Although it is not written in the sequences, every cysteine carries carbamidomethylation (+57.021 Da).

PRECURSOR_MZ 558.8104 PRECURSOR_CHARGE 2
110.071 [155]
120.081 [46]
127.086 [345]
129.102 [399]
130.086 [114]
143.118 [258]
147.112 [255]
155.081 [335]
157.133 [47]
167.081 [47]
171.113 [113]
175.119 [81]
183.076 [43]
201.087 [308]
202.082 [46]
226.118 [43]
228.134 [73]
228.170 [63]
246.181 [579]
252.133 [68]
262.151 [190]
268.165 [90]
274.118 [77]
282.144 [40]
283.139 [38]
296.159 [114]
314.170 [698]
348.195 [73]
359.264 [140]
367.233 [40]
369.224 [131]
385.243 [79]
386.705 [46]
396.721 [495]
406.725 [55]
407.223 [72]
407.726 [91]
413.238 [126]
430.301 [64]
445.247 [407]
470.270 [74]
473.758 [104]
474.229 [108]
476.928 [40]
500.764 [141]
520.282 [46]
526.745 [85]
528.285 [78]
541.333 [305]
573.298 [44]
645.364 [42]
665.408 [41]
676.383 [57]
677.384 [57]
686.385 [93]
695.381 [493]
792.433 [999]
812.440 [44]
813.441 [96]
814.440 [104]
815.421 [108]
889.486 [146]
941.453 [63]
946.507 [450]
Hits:
  AVGPPPQTPPR, probability 99%
Chemical formula: C50H81N15O14 | Monoisotopic mass: 1115.6087 Da | Mass error: -2.2 ppm | Matched intensity: 40% | Bond coverage: 7 of 10 | Protein match: Striated muscle preferentially expressed protein kinase (SPEG, Q15772) | Protein's organism: Homo sapiens | Neutral mass: 1115.606 Da | Residues the ladder does not order: A1-V2, P6-Q7
Peak identities:
m/z 143.118: a2
m/z 171.113: b2
m/z 175.119: y1
m/z 228.134: b3
m/z 252.133: int GPP
m/z 296.159: int TPP
m/z 348.195: y6^2
m/z 369.224: y3
m/z 396.721: y7^2
m/z 445.247: y8^2
m/z 470.270: y4
m/z 473.758: y9^2
m/z 695.381: y6
m/z 792.433: y7
m/z 889.486: y8
m/z 946.507: y9

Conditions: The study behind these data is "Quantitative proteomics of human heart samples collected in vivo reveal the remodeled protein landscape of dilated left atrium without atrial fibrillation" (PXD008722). Sample source (organism): Homo sapiens. Sample details: material: right atrium biopsy; clinical group: mitral valve regurgitation; fraction: 12. Proteolysis was carried out with trypsin. The peptide ions were fragmented by HCD; the mass spectrometer was Q Exactive.